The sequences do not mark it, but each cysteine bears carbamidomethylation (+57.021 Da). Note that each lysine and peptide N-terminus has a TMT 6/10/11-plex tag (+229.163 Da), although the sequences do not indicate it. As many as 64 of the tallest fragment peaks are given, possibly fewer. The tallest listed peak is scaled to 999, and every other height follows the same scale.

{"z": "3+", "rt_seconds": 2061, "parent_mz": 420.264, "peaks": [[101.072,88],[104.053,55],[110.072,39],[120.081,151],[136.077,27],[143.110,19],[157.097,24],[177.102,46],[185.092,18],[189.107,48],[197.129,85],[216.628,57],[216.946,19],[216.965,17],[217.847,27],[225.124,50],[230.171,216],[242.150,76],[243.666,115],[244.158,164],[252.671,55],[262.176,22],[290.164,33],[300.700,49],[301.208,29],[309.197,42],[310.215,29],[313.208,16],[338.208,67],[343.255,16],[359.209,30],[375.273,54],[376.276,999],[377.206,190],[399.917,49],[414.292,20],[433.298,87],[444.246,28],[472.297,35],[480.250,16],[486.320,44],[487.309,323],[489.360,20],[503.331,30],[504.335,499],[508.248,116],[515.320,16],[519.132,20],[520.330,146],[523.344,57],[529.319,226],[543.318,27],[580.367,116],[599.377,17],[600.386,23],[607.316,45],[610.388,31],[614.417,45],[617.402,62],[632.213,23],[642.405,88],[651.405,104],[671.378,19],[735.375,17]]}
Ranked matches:
  ELGLPSGK [0.99]
Modifications: only the fixed ones
Matched intensity: 35%
Cleavages seen: 6 of 7
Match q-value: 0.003
Neutral mass: 1257.770 Da
Fragment matches: 376.276 = y1+; 433.298 = y2+; 520.330 = y3+; 309.197 = y4++; 472.297 = b2+; 529.319 = b3+; 642.405 = b4+; 599.377 = y4-H2O+; 230.171 = intact tag
Further peaks fit a co-eluting peptide: M(+15.99)MVAGFK (3+, m/z 419.91): 508.248 = b2+; 523.344 = y2+; 580.367 = y3+; 607.316 = b3+; 651.405 = y4+; 735.375 = b5+

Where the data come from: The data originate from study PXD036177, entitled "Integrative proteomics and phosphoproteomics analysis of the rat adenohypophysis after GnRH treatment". The sample originates from Rattus norvegicus. The digestion used trypsin. These are HCD spectra acquired on Q Exactive HF.